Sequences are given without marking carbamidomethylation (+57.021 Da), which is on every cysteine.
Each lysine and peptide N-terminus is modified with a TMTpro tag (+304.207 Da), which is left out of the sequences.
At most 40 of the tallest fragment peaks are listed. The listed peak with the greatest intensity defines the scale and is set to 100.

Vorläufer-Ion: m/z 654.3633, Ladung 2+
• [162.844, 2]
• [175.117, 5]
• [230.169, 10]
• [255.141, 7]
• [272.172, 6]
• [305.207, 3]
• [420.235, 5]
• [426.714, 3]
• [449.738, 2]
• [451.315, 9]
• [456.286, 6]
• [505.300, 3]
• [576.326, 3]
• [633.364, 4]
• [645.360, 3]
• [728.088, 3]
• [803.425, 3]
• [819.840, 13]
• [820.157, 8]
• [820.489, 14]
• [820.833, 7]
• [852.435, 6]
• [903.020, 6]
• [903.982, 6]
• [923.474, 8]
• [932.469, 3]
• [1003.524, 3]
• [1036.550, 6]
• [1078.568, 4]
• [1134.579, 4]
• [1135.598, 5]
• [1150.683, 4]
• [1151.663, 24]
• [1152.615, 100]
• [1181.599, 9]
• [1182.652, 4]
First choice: AEAFEAIPR
Match confidence: 99%
Modified residues: only the fixed ones | Molecular formula: C53[13C]7H95N13[15N]2O17 | Precursor mass error: -6.5 ppm | Intensity explained: 20% | Cleavages seen: 7 of 8 | Neutral mass: 1306.712 Da
Peak annotations: 923.474 (b6); 255.141 (y2-NH3); 272.172 (y2); 456.286 (y4); 1036.550 (b7); 852.435 (b5); 175.117 (y1); 645.360 (prec-H2O²⁺); 803.425 (y7); 505.300 (b2); 576.326 (b3); 932.469 (y8)

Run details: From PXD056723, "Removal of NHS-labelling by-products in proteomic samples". The study's record names Homo sapiens and Bos taurus. The study develops a post-labelling treatment to reverse over-labelling of serine, threonine and tyrosine residues by NHS-ester isobaric (TMT) reagents, aiming to improve identification and quantitation. A BSA/casein digest was treated with methanol, ammonium hydroxide, hydroxylamine or methylamine, and TMTpro-labelled Expi293 human cell peptides were quenched with Tris, hydroxylamine or methylamine, then pooled and phospho-enriched to test compatibility with phosphopeptides. Conditions of this sample: strain: Expi293; material: cell line tryptic peptides; treatment: Tris quench. Protein cleavage by trypsin. The instrument in this experiment was Orbitrap Ascend; ions were fragmented by HCD.